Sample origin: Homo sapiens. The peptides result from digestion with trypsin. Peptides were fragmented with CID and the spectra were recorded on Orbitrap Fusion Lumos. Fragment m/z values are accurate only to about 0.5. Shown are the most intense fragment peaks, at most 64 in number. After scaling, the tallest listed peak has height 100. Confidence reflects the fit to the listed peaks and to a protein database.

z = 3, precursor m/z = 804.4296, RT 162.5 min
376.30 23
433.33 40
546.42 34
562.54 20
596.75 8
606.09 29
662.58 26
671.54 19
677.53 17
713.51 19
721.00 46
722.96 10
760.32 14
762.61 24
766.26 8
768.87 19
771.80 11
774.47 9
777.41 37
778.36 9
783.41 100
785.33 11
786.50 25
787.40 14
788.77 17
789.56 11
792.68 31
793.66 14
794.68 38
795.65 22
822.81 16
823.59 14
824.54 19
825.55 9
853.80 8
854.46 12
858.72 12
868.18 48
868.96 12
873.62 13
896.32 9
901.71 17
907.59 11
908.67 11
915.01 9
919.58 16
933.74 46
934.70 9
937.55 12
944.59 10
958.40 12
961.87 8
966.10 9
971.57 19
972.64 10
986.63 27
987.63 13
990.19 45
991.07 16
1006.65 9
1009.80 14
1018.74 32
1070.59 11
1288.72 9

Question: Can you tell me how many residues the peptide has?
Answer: 17 residues in total.

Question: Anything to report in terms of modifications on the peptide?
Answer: Yes, it carries a TMT 6/10/11-plex tag on the N-terminus, carbamidomethylation on C4, oxidation on M12 and a TMT 6/10/11-plex tag on K17.

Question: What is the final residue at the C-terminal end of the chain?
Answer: K, that is, lysine.

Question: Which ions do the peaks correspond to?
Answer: 376.30 y1, 433.33 y2, 546.42 y3, 677.53 y4, 824.54 y5, 971.57 y6, 1070.59 y7, 1288.72 y9, 713.51 y10++, 1006.65 y15++, 873.62 b6, 986.63 b7, 562.54 b8++, 606.09 b9++, 721.00 b11++, 794.68 b12++, 868.18 b13++, 933.74 b14++, 990.19 b15++, 1018.74 b16++, 662.58 b10-H2O++, 671.54 b10++ or y15+++, 825.55 y5 iso1, 972.64 y6 iso1, 987.63 b7 iso1

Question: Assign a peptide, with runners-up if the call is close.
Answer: [TMT6plex]-VAAC[Carbamidomethyl]ELLHSMVM[Oxidation]FMLGK[TMT6plex] [0.99]